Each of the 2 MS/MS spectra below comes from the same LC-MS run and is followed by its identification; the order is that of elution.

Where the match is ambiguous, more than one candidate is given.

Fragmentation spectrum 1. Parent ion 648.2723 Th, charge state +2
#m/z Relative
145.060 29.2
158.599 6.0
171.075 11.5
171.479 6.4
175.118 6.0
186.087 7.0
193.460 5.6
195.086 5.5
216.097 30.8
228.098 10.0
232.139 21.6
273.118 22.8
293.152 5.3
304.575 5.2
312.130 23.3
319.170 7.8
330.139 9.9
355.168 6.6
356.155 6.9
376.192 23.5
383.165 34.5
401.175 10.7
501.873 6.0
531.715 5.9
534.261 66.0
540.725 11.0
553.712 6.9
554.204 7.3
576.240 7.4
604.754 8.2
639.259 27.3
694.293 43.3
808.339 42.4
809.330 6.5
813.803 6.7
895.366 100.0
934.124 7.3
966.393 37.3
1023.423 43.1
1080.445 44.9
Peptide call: SGAGGASNC(+57.02)GTGSGR
Conf.: near certain, 99%
Precursor mass error: -1.5 ppm
Bonds covered: 13 of 14
Organism: Homo sapiens
Assignments: b2 145.060, y1 175.118, int. GAG 186.087, b3 216.097, y2 232.139, b4 273.118, b5-H2O 312.130, y3 319.170, b5 330.139, y4 376.192, b6-H2O 383.165, b6 401.175, y12-H2O++ 531.715, y6 534.261, y12++ 540.725, y13++ 576.240, y14++ 604.754, precursor-H2O++ 639.259, y7 694.293, y8 808.339, y9 895.366, y10 966.393, y11 1023.423, y12 1080.445

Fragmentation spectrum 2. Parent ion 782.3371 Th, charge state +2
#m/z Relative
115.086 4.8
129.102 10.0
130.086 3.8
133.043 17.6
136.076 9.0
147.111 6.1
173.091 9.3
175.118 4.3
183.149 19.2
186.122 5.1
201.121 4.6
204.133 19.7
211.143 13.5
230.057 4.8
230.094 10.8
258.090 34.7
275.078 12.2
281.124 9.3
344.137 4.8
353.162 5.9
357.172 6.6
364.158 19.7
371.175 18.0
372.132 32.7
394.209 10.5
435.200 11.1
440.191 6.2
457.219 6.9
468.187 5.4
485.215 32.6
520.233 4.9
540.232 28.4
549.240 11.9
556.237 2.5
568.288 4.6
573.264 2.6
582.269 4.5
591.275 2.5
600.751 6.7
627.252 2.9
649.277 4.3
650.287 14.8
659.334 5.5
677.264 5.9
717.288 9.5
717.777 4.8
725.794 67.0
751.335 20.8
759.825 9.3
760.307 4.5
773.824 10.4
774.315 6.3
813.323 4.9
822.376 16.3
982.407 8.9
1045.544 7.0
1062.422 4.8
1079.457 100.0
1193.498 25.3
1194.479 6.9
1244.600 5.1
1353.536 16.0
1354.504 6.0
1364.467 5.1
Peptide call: LPC(+57.02)NPC(+57.02)ATTNASGNS
Conf.: very likely, 90%
Precursor mass error: +9.1 ppm
Bonds covered: 8 of 14
Organism: Homo sapiens
Assignments: imm(C(cam)) 133.043, a2 183.149, b2 211.143, b3-H2O 353.162, b3 371.175, b4-NH3 468.187, b4 485.215, y6 549.240, b5 582.269, y7 650.287, y8 751.335, precursor-NH3++ 773.824, b7 813.323, y9 822.376, y10 982.407, y11-NH3 1062.422, y11 1079.457, y12 1193.498, y13 1353.536

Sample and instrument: The analysed material came from Homo sapiens. Recorded for this sample: material: colorectal tissue, microdissected cells (FFPE); clinical group: cancer. Fragmentation mode: HCD.